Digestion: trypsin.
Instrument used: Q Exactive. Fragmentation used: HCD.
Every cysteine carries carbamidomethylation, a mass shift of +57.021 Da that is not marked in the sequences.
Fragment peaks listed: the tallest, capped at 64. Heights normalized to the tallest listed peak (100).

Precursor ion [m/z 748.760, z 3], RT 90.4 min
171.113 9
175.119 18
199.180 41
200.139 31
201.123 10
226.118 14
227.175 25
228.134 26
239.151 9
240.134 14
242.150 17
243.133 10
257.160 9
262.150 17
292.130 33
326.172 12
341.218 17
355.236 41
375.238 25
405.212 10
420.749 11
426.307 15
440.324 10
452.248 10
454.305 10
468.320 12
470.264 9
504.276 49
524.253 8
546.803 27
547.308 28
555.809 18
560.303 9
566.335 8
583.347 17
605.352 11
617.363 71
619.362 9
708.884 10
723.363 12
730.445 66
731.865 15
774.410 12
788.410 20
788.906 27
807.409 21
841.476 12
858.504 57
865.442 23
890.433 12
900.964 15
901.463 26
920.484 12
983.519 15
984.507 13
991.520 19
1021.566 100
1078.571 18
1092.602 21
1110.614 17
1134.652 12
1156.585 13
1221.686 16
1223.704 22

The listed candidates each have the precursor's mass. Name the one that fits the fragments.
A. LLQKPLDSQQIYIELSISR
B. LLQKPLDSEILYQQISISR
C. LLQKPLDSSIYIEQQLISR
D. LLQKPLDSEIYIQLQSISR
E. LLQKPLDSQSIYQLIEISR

Select E (LLQKPLDSQSIYQLIEISR). Matched b and y ion counts: 7 for A, 5 for B, 5 for C, 5 for D and 15 for E.

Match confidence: firm
Fragment matches:
ion	m/z
y1+	175.119
y2+	262.150
y3+	375.238
y4+	504.276
y5+	617.363
y6+	730.445
y7+	858.504
y8+	1021.566
y9+	1134.652
y10+	1221.686
b2+	227.175
b3+	355.236
b10+	1110.614
b10++	555.809
b11+	1223.704
y7-NH3+	841.476
y7-H2O++	420.749
b10-H2O+	1092.602
b10-H2O++	546.803
a2+	199.180
internal SI	201.123
internal LQ	242.150
internal IE	243.133
internal QK	257.160
internal YQ	292.130
internal PLD	326.172
internal IYQ	405.212
b10-H2O++ iso1	547.308